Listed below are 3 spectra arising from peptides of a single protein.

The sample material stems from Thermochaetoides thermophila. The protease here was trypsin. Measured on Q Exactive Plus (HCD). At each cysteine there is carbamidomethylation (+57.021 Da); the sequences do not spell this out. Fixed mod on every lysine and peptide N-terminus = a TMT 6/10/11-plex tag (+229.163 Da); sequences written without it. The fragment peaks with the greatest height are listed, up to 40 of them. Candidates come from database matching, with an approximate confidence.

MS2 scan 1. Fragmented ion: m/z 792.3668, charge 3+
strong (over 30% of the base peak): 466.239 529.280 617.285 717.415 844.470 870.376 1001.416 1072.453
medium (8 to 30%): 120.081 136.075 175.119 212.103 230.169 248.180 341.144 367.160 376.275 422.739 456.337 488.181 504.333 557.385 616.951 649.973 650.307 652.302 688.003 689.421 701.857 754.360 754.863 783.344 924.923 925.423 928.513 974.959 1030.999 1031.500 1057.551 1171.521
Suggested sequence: IITCPNEM[Oxidation]VAMSMADGYAR, high
Fragment assignments: Y immonium = 136.08 | y1+ = 175.12 | internal PN = 212.10 | tag ion = 230.17 | internal PNE = 341.14 | b2+ = 456.34 | y4+ = 466.24 | internal PNEM[Oxidation] = 488.18 | b3+ = 557.39 | y6+ = 652.30 | a4+ = 689.42 | b4+ = 717.42 | y7+ = 783.34 | y8+ = 870.38 | b6+ = 928.51 | y9+ = 1001.42 | b7+ = 1057.55 | y10+ = 1072.45 | y11+ = 1171.52

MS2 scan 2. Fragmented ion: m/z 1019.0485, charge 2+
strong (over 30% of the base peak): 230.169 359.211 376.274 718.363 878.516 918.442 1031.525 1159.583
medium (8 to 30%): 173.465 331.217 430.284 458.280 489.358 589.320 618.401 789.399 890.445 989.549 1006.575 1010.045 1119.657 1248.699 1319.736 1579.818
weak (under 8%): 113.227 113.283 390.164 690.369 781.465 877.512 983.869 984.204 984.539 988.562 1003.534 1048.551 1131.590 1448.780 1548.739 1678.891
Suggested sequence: EVMEAEIQPYELK, very high
Fragment assignments: tag ion = 230.17 | a1+ = 331.22 | b1+ = 359.21 | y1+ = 376.27 | internal PYE = 390.16 | a2+ = 430.28 | b2+ = 458.28 | y2+ = 489.36 | b3+ = 589.32 | y3+ = 618.40 | a4+ = 690.37 | b4+ = 718.36 | y4+ = 781.47 | b5+ = 789.40 | y5+ = 878.52 | a6+ = 890.45 | b6+ = 918.44 | y6-H2O+ = 988.56 | y6-NH3+ = 989.55 | a7+ = 1003.53 | y6+ = 1006.58 | parent-H2O++ = 1010.05 | b7+ = 1031.53 | y7+ = 1119.66 | a8+ = 1131.59 | b8+ = 1159.58 | y8+ = 1248.70 | y9+ = 1319.74 | y10+ = 1448.78 | b11+ = 1548.74 | y11+ = 1579.82 | y12+ = 1678.89

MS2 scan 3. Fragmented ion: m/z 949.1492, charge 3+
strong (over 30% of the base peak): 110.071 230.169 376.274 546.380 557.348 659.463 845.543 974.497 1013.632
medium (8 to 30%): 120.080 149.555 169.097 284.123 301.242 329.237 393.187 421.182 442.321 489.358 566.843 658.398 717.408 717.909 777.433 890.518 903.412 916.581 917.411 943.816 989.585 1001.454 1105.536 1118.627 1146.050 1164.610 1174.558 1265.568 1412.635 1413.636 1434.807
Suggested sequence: VLDTGGSDMCFPADHPAWLGLK, very high
Fragment assignments: H immonium = 110.07 | F immonium = 120.08 | internal PA = 169.10 | tag ion = 230.17 | internal PAD = 284.12 | a1+ = 301.24 | b1+ = 329.24 | y1+ = 376.27 | internal PADH = 421.18 | b2+ = 442.32 | y2+ = 489.36 | y3+ = 546.38 | b3+ = 557.35 | b4+ = 658.40 | y4+ = 659.46 | y11++ = 717.41 | y11++ isotope = 717.91 | y5+ = 845.54 | y6+ = 916.58 | b8+ = 974.50 | y7+ = 1013.63 | b9+ = 1105.54 | b10+ = 1265.57 | b11+ = 1412.64 | b11+ isotope = 1413.64

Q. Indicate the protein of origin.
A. Putative thiamin pyrophosphate binding protein (CTHT_0021400, G0S3I7, Chaetomium thermophilum).

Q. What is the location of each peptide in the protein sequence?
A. IITCPNEMVAMSMADGYAR (159-177), EVMEAEIQPYELK (288-300), VLDTGGSDMCFPADHPAWLGLK (359-380).

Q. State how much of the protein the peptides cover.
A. The coverage comes to 54 of 699 residues, or 8%.